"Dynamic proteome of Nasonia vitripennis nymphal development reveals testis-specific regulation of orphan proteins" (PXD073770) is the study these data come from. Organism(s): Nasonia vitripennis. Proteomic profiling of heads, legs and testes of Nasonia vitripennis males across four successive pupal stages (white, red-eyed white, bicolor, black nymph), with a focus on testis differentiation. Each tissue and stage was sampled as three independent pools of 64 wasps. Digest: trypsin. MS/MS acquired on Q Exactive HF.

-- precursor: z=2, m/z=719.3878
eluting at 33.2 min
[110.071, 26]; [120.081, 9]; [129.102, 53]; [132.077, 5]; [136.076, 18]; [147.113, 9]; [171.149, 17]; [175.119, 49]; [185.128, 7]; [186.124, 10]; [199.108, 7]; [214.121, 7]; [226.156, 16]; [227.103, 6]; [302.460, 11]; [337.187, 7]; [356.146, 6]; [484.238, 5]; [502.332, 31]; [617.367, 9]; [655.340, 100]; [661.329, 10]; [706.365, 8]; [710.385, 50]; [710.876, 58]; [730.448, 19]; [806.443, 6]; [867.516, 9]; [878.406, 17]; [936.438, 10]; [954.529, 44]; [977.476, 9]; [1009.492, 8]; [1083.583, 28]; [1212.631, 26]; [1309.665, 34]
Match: KPEESHLDTLLR
Probability correct: 0.99
Modified residues: none; Chemical formula: C62H104N18O21; Theoretical neutral mass: 1436.7623 Da; Precursor mass error: -0.9 ppm; Intensity explained: 73%; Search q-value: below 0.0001; Neutral mass: 1436.761 Da; Order not shown by the fragments: T9-L11
Fragment annotation:
y11++	655.340
precursor-NH3++	710.876
precursor-H2O++	710.385
y1	175.119
y8	954.529
y11	1309.665
y4	502.332
y9	1083.583
y10	1212.631
imm H	110.071
y6	730.448
b2	226.156
b8	936.438
y5	617.367
y7	867.516
b3-H2O	337.187
int(PE-CO)	199.108
int(PEE)	356.146
int(PE)	227.103
b4	484.238